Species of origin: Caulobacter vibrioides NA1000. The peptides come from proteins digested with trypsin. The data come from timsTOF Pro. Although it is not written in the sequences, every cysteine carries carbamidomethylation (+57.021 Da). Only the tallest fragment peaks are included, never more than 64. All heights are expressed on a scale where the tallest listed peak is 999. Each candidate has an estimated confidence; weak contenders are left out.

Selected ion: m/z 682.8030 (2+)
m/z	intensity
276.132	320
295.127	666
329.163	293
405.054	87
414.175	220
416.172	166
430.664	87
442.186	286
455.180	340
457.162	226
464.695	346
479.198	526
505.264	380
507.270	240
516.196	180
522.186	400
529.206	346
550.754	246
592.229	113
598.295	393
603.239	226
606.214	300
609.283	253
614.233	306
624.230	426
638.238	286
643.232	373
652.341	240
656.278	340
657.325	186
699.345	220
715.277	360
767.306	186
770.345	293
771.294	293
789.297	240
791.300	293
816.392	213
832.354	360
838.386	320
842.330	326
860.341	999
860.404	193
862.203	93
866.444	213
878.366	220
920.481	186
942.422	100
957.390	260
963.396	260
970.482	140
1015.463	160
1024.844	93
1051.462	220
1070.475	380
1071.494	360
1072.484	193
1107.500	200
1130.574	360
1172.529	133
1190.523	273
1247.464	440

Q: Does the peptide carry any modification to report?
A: No modification to report.

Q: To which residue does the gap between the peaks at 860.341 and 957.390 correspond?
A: The peaks are 97.049 apart, matching proline (P) with residue mass 97.053.

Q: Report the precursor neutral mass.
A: 1363.591 Da, found by subtracting 1.00728 from the m/z and multiplying the difference by 2.

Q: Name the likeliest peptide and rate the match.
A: AGEGPDEGFPLFE (0.99)

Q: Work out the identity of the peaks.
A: 295.127 [y2]; 505.264 [y4]; 638.238 [b7-18]; 652.341 [y5]; 838.386 [y7]; 842.330 [b9-18]; 860.341 [b9]; 957.390 [b10]; 1070.475 [b11]; 1107.500 [y10]

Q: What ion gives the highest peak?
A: m/z 860.341, ion b9, the first 9 residues (AGEGPDEGF), charge 1+.

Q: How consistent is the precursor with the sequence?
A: The m/z calculates to 682.8039, so the error is -1.3 ppm.

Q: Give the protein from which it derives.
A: Tetratricopeptide repeat family protein (CCNA_00141, A0A0H3C4K3), residues 13 to 25.